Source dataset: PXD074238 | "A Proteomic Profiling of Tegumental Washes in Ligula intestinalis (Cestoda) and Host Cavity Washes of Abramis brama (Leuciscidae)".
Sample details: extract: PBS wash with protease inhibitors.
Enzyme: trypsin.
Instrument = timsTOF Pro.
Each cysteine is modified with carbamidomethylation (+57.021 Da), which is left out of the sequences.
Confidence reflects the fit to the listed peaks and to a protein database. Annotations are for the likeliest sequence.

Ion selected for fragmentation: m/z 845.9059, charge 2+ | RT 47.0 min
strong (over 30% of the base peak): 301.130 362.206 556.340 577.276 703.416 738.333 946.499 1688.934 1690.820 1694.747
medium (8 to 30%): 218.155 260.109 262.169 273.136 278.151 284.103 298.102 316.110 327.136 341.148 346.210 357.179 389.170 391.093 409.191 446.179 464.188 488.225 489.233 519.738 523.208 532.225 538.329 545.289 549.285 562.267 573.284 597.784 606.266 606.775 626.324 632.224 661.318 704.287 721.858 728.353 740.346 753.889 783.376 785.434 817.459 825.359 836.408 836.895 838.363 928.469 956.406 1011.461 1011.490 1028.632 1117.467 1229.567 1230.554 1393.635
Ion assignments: y3+ = 346.21, y5+ = 556.34, y6+ = 703.42, y7+ = 817.46, y8+ = 946.50, b4+ = 357.18, b10-H2O+ = 1117.47, prec-H2O++ = 836.90, prec+ = 1690.82
Match: AAVDDCIENFPLQAK, probability 99%
PTMs: only the fixed ones
Theoretical neutral mass: 1689.8032 Da
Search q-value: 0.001
Order not fixed by the main ion series: A1-D4, D5-I7, P11-L12, Q13-K15